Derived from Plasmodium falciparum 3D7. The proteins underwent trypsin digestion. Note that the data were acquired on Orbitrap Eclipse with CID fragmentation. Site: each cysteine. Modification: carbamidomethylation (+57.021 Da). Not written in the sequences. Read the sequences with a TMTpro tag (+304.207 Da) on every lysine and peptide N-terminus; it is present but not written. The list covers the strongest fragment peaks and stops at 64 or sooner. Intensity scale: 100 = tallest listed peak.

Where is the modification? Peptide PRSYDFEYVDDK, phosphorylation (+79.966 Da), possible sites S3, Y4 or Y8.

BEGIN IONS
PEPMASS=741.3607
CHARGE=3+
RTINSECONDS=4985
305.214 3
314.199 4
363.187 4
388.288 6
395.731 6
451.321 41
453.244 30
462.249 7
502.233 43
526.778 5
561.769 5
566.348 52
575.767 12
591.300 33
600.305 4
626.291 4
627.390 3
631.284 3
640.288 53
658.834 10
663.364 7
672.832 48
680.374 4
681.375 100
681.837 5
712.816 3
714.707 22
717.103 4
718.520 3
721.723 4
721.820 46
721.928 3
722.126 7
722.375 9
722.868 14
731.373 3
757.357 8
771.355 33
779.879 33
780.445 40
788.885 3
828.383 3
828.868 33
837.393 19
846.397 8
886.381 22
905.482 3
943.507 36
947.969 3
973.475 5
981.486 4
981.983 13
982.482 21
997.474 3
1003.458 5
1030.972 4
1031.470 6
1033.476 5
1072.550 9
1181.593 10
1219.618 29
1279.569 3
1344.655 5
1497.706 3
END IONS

The modification is on S3: PRS(+79.97)YDFEYVDDK. On the basis of b3++ at 363.187 and y9 at 1497.706, the site that fits is S3, not Y4. b5++ at 502.233, b7++ at 640.288 and y5 at 943.507 can be matched with the modification on S3, but not with it on Y8.

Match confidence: 0.99
Peaks accounted for:
y1 +K	451.321
y2 +D	566.348
y3 +D	681.375
y4 +V	780.445
y5 +Y	943.507
y6 +E	1072.550
y7 +F	1219.618
y9 +YD	1497.706
b3++ +PRS(+79.97)	363.187
b5 +YD	1003.458
b5++	502.233
b6++ +F	575.767
b7 +E	1279.569
b7++	640.288
b8++ +Y	721.820
b9++ +V	771.355
b10++ +D	828.868
b11++ +D	886.381
y3-H2O	663.364
b3-H3PO4	627.390
b3-H3PO4++	314.199
b4-H3PO4++	395.731
b5-H3PO4	905.482
b5-H3PO4++	453.244
b6-H3PO4++	526.778
b7-H3PO4	1181.593
b7-H3PO4++	591.300
b7-H2O++	631.284
b8-H3PO4	1344.655
b8-H3PO4++	672.832
b8-H2O++	712.816
b10-H3PO4++	779.879
b11-H3PO4++	837.393
whole tag	305.214